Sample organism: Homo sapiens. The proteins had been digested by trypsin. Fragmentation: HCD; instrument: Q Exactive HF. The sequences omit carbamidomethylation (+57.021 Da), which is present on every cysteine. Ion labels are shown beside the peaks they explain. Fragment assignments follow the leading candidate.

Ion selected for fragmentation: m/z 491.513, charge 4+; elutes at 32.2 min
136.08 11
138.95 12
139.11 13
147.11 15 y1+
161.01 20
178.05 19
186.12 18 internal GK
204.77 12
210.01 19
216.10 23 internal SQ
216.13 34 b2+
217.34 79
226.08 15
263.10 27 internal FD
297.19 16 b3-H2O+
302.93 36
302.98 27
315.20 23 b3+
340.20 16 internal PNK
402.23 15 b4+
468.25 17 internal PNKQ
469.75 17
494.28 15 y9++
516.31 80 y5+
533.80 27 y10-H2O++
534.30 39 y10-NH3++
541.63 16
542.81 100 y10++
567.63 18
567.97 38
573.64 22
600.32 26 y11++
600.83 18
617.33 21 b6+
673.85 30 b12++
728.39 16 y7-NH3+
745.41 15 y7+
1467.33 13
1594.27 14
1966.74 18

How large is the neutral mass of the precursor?
In daltons, 1962.023, from (m/z − 1.00728) × 4.

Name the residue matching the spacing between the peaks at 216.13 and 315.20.
They sit 99.07 apart, and that matches valine (V) (residue mass 99.07).

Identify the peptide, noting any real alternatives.
SKVSSQFDPNKQTPSGKK, 0.99